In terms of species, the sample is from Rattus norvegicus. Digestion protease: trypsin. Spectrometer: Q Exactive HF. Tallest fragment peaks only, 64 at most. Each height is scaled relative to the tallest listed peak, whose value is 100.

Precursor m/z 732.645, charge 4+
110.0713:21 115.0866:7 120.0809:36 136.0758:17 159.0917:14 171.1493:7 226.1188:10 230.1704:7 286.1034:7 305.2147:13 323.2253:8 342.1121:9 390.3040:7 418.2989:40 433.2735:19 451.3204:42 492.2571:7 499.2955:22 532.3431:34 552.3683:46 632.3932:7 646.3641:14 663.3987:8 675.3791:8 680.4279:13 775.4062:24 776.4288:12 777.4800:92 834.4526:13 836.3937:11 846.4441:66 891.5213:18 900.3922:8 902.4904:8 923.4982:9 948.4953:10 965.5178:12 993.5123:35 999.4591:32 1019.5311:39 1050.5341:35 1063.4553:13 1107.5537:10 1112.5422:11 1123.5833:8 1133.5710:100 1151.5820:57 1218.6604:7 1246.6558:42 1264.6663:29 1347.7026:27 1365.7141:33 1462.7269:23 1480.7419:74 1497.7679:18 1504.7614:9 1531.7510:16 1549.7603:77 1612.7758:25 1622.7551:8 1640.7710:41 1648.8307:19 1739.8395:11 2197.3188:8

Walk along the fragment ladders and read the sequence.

Precursor at m/z 732.645 and 4+, hence neutral mass 2926.551 Da.

Series: y; read from: C-terminus; start: water plus a proton (19.018):
y1 451.3204: +432.3026 = K(+304.21)
y2 552.3683: +101.0479 = T
y3 680.4279: +128.0596 = Q
y4 777.4800: +97.0521 = P
y5 891.5213: +114.0413 = N
Between the last y ion and the whole peptide (MH+): 2036.04 = a gap (residues unknown)

b ladder, starting at 1.007 for a proton, read from the N-terminus:
b2 499.2955: +498.2882 = a gap that fits G + H, after taking off the terminal +304.21 (order open)
b3 646.3641: +147.0686 = F
b4 775.4062: +129.0421 = E
b5 846.4441: +71.0379 = A
b6 993.5123: +147.0682 = F
b7 1050.5341: +57.0218 = G
b8 1151.5820: +101.0479 = T
b9 1264.6663: +113.0843 = L/I
b10 1365.7141: +101.0478 = T
b11 1480.7419: +115.0278 = D
b12 1640.7710: +160.0291 = C(+57.02)
b13 1739.8395: +99.0685 = V

Across the two ladders, b 1739.8395 to the complement of y 891.5213: 297.20 = a gap (residues unknown)

Putting the steps together: <498.2882>FEAFGTLTDC[+57.0215]V<297.20>NPQTK[+304.2071]. This is not a full sequence. Leu and Ile weigh the same, so both are written L.

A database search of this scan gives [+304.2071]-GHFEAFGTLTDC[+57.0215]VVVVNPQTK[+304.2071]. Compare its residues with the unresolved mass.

Gap 498.2882 -> [+304.2071]-GH (498.288)
Gap 297.20 -> VVV (297.205)
Peptide mass: 2926.551 Da (calculated).

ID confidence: 0.99
Fragment ions: 110.0713: imm H; 120.0809: imm F; 226.1188: int(PQ); 305.2147: intact tag; 451.3204: y1; 499.2955: b2; 552.3683: y2; 646.3641: b3; 663.3987: y3-NH3; 680.4279: y3; 775.4062: b4; 777.4800: y4; 846.4441: b5; 891.5213: y5; 965.5178: a6; 993.5123: b6; 1050.5341: b7; 1123.5833: a8; 1133.5710: b8-H2O; 1151.5820: b8; 1246.6558: b9-H2O; 1264.6663: b9; 1347.7026: b10-H2O; 1365.7141: b10; 1462.7269: b11-H2O; 1480.7419: b11; 1612.7758: a12; 1622.7551: b12-H2O; 1640.7710: b12; 1739.8395: b13